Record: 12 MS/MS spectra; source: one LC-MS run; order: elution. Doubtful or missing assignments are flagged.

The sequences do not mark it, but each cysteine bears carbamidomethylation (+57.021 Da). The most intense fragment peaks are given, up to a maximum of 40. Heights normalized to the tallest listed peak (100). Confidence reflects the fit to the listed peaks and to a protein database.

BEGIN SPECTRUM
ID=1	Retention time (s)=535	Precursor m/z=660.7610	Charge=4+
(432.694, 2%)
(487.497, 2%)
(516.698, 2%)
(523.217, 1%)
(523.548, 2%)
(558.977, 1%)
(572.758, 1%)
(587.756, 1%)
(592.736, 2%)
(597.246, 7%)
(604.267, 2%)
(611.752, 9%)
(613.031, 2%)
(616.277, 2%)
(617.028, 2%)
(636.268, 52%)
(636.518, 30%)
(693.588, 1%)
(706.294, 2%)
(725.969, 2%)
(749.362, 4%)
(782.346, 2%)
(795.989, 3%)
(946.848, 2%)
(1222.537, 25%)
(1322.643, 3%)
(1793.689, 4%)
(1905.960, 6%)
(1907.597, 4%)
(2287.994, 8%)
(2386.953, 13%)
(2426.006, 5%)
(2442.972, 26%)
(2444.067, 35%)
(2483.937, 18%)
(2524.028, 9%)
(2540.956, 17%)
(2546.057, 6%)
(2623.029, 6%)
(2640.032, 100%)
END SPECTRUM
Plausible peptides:
  VGPGNHGTEGS[Phospho]GGERHS[Phospho]DTDSDRR, 35%
  VGPGNHGT[Phospho]EGSGGERHS[Phospho]DTDSDRR, 30%
  VGPGNHGT[Phospho]EGS[Phospho]GGERHSDTDSDRR, 25%
  anything else, 10%
From protein: Translocation protein SEC62 (SEC62, Q99442); Species: Homo sapiens; Neutral mass: 2639.015 Da
Fragment annotation under the best match: y(6) 749.36, y(7)^2 432.69, y(13)^3 523.22, y(18)^3 693.59, y(22) 2483.94, y(23) 2540.96, y(23)-H3PO4 2442.97, b(18)-H3PO4 1793.69, precursor-H3PO4^4 636.27, precursor 2640.03, y(13)^3 iso1 523.55, precursor-H3PO4^4 iso1 636.52

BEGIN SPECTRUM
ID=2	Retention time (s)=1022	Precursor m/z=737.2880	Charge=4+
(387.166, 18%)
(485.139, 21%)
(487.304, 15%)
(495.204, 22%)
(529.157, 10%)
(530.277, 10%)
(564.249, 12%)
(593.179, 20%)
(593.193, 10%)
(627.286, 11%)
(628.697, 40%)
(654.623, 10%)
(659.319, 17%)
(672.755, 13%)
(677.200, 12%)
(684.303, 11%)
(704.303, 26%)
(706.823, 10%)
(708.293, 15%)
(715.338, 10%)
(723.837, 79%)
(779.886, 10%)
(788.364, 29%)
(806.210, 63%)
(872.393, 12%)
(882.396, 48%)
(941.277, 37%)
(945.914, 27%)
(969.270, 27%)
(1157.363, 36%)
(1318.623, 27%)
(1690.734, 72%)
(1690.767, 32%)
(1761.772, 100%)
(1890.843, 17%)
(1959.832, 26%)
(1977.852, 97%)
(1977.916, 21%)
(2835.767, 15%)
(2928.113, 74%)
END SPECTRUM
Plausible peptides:
  GRS[Phospho]T[Phospho]DEYSEADEEEEEEEGKPSRK, 85%
  anything else, 15%
Mods: phosphorylation on S3 and phosphorylation on T4; Monoisotopic mass: 2945.1125 Da; Error: +3.5 ppm; Matched intensity: 67%; From protein: Remodeling and spacing factor 1 (RSF1, Q96T23); Species: Homo sapiens; Neutral mass: 2945.123 Da
Fragment annotation: y(4) 487.30, y(9)^2 530.28, y(11)^2 659.32, y(12)^2 723.84, y(13)^2 788.36, y(14) 1690.73, y(14)^3 564.25, y(15) 1761.77, y(16) 1890.84, y(16)^2 945.91, y(17) 1977.85, b(6) 806.21, b(7) 969.27, b(7)^2 485.14, b(9)^2 593.18, b(10)^2 628.70, y(12)-NH3^2 715.34, y(15)-H2O^2 872.39, y(17)-H2O 1959.83, b(11)-H2O^2 677.20, b(19)-H2O^2 1157.36, a(7) 941.28

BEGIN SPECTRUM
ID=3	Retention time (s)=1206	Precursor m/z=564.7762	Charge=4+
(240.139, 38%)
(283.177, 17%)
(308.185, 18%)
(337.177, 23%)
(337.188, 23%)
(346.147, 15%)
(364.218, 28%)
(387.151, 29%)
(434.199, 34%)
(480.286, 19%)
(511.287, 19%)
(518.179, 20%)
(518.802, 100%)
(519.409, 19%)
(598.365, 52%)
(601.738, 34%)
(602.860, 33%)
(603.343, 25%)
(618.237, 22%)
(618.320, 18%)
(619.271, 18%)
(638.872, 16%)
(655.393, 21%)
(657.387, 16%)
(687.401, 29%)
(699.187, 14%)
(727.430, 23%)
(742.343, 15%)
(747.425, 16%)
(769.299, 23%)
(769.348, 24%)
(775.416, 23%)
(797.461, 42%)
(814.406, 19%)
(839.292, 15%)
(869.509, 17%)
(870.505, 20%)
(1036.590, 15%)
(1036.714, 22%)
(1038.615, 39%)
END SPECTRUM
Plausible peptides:
  QRS[Phospho]PS[Phospho]PAPAPAPAAAAGPPTRK, 60%
  anything else, 40%
Neutral mass: 2255.076 Da
Fragment annotation: y(5) 598.37, y(6) 655.39, y(8) 797.46, y(11) 1036.59, y(11)^2 518.80, b(5)-H3PO4 618.24, b(5)-NH3 699.19, b(9)-NH3^2 518.18, b(11)-H2O^2 601.74, PAPA internal 337.19

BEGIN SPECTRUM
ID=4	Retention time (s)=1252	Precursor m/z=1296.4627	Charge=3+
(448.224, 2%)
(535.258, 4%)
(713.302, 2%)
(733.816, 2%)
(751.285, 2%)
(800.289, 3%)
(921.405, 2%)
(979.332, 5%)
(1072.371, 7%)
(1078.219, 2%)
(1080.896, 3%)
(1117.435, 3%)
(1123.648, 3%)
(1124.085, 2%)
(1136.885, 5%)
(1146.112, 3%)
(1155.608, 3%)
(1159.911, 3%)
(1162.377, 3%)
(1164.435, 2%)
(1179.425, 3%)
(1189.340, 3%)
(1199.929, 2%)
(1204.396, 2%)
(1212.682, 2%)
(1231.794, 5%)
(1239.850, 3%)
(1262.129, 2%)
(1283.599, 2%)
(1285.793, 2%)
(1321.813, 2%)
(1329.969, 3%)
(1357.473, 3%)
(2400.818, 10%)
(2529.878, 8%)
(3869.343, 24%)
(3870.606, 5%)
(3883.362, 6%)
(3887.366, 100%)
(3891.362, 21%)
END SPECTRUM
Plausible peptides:
  LPEEDEEEEEEEEEGEDDEDADNDDNSGCSGENK, 60%
  anything else, 40%
Neutral mass: 3886.366 Da
Fragment annotation: y(22) 2400.82, y(23) 2529.88, y(24)^2 1329.97, b(6) 713.30, y(11)-H2O 1164.44, precursor 3887.37

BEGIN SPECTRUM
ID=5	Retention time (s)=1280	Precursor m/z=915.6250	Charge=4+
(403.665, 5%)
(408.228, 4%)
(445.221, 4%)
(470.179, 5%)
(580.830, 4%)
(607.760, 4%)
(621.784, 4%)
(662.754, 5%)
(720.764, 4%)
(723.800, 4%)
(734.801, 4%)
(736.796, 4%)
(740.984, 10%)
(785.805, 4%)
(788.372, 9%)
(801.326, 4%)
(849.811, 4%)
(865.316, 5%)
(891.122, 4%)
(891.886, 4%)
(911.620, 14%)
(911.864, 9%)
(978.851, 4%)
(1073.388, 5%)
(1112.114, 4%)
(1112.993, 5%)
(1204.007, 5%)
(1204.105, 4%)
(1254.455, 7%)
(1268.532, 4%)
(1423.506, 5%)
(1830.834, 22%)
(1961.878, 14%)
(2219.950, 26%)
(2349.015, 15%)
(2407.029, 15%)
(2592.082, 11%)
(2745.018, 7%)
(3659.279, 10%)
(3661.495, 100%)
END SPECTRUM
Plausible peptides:
  KAEQGS[Phospho]EEEGEGEEEEEEGGESKADDPYAHLSK, 90%
Mods: phosphorylation on S6; Monoisotopic mass: 3658.4592 Da; Error: +3.2 ppm; Matched intensity: 27%; From protein: ATP-binding cassette sub-family F member 1 (ABCF1, Q8NE71); Species: Homo sapiens; Neutral mass: 3658.471 Da
Fragment annotation: y(7)^2 408.23, y(18) 1961.88, y(20) 2219.95, y(21) 2349.02, y(24) 2592.08, b(8)^2 470.18, b(11) 1254.46, b(13)^2 720.76, b(15)^2 849.81, b(17)^2 978.85, b(13)-NH3 1423.51, precursor-H3PO4^4 891.12

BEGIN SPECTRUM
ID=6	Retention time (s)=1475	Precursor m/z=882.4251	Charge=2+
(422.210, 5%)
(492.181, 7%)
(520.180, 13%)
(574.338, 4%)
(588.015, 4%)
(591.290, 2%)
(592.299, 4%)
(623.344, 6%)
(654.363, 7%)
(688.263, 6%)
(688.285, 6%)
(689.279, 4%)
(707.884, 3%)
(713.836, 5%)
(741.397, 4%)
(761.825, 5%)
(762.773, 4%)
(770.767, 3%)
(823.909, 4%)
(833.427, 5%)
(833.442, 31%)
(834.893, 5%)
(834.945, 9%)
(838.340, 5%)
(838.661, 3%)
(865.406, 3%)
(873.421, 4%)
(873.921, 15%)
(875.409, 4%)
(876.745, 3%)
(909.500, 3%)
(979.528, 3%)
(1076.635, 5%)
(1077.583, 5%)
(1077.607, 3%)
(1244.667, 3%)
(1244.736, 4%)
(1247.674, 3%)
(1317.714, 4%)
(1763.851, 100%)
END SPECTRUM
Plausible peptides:
  SPS[Phospho]PAPAPAPAAAAGPPTR, 45%
  S[Phospho]PSPAPAPAPAAAAGPPTR, 10%
  anything else, 45%
Neutral mass: 1762.836 Da
Fragment annotation under the best match: y(11) 979.53, y(14) 1244.67, b(5) 520.18, b(7) 688.26, y(17)-H3PO4^2 741.40, b(5)-H3PO4 422.21, b(9)-H2O 838.34, precursor-H3PO4^2 833.44, precursor-H2O^2 873.42, precursor-NH3^2 873.92, precursor 1763.85

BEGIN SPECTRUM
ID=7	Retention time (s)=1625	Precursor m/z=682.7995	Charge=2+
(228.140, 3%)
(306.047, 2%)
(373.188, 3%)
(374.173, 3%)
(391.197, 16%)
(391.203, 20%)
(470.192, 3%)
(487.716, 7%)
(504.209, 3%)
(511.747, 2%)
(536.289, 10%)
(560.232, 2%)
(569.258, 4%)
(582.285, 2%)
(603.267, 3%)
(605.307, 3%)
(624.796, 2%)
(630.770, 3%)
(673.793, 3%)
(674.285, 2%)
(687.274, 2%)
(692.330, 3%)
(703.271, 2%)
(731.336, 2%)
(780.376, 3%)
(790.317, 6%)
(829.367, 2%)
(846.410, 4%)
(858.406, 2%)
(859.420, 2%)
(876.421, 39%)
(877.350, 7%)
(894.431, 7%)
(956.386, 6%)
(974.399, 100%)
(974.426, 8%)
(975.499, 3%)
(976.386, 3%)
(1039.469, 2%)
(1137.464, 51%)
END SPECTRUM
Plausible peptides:
  NLYPSSS[Phospho]PYTR, 95%
Mods: phosphorylation on S7; Monoisotopic mass: 1363.5809 Da; Error: +2.6 ppm; Matched intensity: 75%; From protein: Protein SGT1 homolog (SUGT1, Q9Y2Z0); Species: Homo sapiens; Neutral mass: 1363.584 Da
Fragment annotation: y(4) 536.29, y(5) 703.27, y(6) 790.32, y(7) 877.35, y(8) 974.40, y(9) 1137.46, b(3) 391.20, y(5)-H3PO4 605.31, y(6)-H3PO4 692.33, y(8)-H3PO4 876.42, y(8)-H2O 956.39, y(9)-H3PO4 1039.47, y(9)-H2O^2 560.23, b(3)-H2O 373.19, b(3)-NH3 374.17, b(7)-H3PO4 731.34, precursor-H2O^2 673.79, precursor-NH3^2 674.29

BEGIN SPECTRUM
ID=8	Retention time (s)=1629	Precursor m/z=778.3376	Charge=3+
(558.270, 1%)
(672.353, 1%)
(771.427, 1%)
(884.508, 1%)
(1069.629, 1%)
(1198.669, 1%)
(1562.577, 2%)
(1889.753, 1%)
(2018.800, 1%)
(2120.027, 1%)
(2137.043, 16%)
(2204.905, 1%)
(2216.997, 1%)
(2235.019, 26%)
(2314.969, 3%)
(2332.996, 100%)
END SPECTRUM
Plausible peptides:
  KGNAEGS[Phospho]S[Phospho]DEEGKLVIDEPAK, 90%
Mods: phosphorylation on S7 and phosphorylation on S8; Monoisotopic mass: 2331.9873 Da; Error: +1.6 ppm; Matched intensity: 70%; From protein: Hepatoma-derived growth factor (HDGF, P51858); Species: Homo sapiens; Neutral mass: 2331.991 Da
Fragment annotation: y(6) 672.35, y(7) 771.43, y(8) 884.51, y(10) 1069.63, y(11) 1198.67, y(20) 2204.91, b(14) 1562.58, b(17) 1889.75, b(18) 2018.80, precursor 2333.00

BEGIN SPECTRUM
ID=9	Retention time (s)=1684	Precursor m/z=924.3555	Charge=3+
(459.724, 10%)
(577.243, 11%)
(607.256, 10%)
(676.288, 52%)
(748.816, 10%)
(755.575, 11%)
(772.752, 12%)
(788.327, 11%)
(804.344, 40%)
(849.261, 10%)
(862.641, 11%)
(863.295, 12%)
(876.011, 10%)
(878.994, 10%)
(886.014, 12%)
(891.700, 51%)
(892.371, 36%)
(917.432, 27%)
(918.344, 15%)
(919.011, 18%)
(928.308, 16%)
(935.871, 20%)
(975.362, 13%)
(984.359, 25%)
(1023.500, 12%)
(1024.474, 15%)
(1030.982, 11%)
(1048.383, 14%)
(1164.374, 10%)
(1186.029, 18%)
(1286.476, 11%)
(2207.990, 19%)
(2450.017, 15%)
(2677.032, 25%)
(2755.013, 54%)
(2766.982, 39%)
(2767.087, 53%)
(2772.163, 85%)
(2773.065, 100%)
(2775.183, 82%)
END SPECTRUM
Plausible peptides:
  GAAS[Phospho]QARGS[Phospho]DSEDGEFEIQAEDDAR, 30%
  GAAS[Phospho]QARGSDS[Phospho]EDGEFEIQAEDDAR, 15%
  GAASQARGS[Phospho]DS[Phospho]EDGEFEIQAEDDAR, 15%
  anything else, 40%
Neutral mass: 2770.045 Da
Fragment annotation under the best match: y(6) 676.29, y(7) 804.34, y(8) 917.43, y(22)^2 1286.48, b(16)^2 863.30, b(18)^2 984.36, b(19)^2 1048.38, b(9)-H2O 928.31, precursor-H3PO4^3 891.70, precursor-H2O^3 918.34

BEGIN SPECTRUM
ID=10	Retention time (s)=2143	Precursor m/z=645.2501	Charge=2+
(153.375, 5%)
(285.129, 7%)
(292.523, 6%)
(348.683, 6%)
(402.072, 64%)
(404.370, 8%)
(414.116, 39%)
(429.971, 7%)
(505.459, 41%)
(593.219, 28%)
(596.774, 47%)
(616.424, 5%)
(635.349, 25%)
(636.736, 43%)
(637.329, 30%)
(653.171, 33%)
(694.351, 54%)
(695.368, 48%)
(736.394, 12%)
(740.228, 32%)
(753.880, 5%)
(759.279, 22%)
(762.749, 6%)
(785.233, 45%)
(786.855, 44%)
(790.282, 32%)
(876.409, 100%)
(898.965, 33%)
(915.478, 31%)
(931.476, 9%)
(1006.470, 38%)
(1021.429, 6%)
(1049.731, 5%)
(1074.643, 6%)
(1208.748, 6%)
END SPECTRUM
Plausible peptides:
  DT[Phospho]Y[Phospho]LLYEGR, 60%
  anything else, 40%
Neutral mass: 1288.486 Da
Fragment annotation: y(5) 637.33, b(4) 653.17, precursor-NH3^2 636.74

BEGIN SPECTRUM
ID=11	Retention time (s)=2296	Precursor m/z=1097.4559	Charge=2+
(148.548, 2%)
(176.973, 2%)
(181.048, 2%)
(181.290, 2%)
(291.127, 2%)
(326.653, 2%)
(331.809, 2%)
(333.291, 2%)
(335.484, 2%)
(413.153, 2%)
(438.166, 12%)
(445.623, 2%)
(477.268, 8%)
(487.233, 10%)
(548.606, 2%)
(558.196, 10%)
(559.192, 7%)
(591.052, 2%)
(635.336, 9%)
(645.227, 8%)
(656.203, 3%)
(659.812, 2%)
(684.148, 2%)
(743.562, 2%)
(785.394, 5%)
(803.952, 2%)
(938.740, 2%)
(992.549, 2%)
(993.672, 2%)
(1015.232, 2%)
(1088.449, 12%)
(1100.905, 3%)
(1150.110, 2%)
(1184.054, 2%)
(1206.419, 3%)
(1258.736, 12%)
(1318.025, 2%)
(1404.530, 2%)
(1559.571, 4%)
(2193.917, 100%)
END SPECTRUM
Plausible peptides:
  LSYLSAPGSEYSMYSTDS[Phospho]R, 40%
  LSYLSAPGSEYSMYST[Phospho]DSR, 15%
  anything else, 45%
Neutral mass: 2192.897 Da
Fragment annotation under the best match: y(4) 558.20, y(5) 645.23, y(13) 1559.57, b(4) 477.27, b(6) 635.34, precursor-H2O^2 1088.45, precursor 2193.92

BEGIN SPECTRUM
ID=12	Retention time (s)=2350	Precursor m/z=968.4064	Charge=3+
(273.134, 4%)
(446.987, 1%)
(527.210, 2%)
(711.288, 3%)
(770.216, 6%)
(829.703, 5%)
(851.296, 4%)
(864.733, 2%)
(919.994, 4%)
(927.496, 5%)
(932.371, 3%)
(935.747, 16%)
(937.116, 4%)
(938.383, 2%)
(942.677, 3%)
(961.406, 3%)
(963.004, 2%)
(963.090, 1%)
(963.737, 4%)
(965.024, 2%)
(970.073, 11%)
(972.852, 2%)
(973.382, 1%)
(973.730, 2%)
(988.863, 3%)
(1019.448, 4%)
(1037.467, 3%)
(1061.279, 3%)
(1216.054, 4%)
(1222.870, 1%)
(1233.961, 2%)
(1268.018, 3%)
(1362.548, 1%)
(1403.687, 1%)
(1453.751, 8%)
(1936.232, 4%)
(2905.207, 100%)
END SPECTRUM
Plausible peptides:
  DDDAYKTEDS[Phospho]DDIHFEPVVQMPEK, 50%
  DDDAY[Phospho]KTEDSDDIHFEPVVQMPEK, 5%
  anything else, 45%
Neutral mass: 2902.197 Da
Fragment annotation under the best match: y(8) 927.50, y(12) 1453.75, b(8) 938.38, b(9)^2 527.21, b(16)^2 988.86, precursor-H3PO4^3 935.75

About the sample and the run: Source species: Homo sapiens. Conditions of this sample: strain: HEK293T; material: cell lysate; extract: TiO2 phosphopeptide enrichment; genotype: GFP only (control). Peptides were generated by digestion with trypsin.